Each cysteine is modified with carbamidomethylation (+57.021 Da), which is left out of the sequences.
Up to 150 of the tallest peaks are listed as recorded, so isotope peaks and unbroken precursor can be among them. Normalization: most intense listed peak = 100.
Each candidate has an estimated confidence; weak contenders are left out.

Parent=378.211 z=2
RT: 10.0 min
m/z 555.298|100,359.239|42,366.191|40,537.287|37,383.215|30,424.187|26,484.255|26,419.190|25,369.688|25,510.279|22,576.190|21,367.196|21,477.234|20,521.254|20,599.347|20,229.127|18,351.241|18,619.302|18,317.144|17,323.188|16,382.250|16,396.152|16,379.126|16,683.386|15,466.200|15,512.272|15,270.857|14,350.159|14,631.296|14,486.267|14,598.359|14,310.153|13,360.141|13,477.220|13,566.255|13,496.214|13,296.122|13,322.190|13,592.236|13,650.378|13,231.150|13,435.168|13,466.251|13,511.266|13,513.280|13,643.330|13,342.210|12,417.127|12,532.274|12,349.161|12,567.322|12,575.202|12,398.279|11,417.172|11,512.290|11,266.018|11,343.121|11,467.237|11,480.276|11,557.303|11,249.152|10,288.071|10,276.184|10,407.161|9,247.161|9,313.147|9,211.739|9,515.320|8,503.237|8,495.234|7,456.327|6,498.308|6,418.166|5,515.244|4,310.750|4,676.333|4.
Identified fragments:
y3+ 383.215
y5+ 555.298
y3-NH3+ 366.191
y5-H2O+ 537.287
y3-NH3+ isotope 367.196
Ranked matches:
  TVTAAHR | 75%

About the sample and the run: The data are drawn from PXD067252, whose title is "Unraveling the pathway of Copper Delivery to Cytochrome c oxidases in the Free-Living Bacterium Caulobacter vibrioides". Biological source: Caulobacter vibrioides NA1000. Digestion of the proteins employed trypsin. Instrument of acquisition: timsTOF Pro.